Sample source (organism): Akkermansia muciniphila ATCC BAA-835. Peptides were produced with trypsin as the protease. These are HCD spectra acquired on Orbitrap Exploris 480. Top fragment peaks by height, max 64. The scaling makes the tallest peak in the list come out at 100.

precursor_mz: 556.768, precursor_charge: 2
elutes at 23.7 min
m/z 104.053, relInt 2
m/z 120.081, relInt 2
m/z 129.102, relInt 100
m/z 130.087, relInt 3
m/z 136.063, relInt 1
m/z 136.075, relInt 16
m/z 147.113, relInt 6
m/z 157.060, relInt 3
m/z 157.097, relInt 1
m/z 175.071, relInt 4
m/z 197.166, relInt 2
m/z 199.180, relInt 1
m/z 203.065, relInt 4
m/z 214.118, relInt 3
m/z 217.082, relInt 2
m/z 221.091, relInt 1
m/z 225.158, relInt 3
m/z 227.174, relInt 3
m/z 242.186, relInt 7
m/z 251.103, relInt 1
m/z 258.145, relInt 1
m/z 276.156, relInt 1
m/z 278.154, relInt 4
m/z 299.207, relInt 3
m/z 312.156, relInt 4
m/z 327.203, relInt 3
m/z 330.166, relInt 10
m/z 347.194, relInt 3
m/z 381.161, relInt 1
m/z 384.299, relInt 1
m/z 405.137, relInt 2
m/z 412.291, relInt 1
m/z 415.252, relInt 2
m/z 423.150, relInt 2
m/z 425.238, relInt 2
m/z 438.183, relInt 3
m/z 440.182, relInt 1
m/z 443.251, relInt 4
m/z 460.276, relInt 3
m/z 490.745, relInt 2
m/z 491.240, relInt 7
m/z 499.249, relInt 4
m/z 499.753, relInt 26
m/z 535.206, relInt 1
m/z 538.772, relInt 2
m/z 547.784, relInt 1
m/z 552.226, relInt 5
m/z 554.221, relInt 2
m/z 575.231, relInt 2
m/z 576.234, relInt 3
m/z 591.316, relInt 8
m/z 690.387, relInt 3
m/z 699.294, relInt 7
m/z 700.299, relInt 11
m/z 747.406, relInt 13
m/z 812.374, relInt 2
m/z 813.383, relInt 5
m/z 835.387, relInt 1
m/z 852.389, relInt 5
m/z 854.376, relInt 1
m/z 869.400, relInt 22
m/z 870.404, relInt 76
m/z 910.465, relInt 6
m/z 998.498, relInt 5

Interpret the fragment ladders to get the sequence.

The precursor m/z of 556.768 at charge 2+ translates to a neutral mass of 1111.521 Da.

y series, C-terminal end first, starting from the mass of water plus a proton (19.018):
y1 147.113: +128.095 = K
y2 276.156: +129.043 = E
y3 347.194: +71.038 = A
y4 460.276: +113.082 = L/I
y5 591.316: +131.040 = M
y6 690.387: +99.071 = V
y7 747.406: +57.019 = G
y8 910.465: +163.059 = Y
Subtract the last y ion from the whole peptide (MH+): 202.06 = a gap, perhaps A + M, or C + V, or D + S

b ions: N-terminus first, starting mass one proton (1.007):
b2 203.065: +202.058 = a gap, perhaps A + M, or C + V, or D + S
b4 423.150: +220.085 = a gap, perhaps G + Y

These singly charged ions give only part of the sequence: [202.058]YGVMLAEK. L = Leu or Ile.

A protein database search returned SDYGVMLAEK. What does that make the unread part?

- SD: calculated 202.059, observed 202.058
Calculated mass 1111.522 Da; observed 1111.521 Da.

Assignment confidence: 0.99
Identified fragments: 129.102 y1-H2O; 136.075 immonium Y; 747.406 y7; 330.166 y3-NH3; 591.316 y5; 147.113 y1; 910.465 y8; 203.065 b2; 443.251 y4-NH3; 175.071 a2; 347.194 y3; 130.087 y1-NH3; 690.387 y6; 460.276 y4; 104.053 immonium M; 423.150 b4; 405.137 b4-H2O; 276.156 y2; 258.145 y2-H2O
Likely also present: LKGLFNGCMK [z=2] - 242.186 b2; 278.154 y2; 299.207 b3; 381.161 y3; 412.291 b4; 438.183 y4; 552.226 y5; 699.294 y6; 812.374 y7; 869.400 y8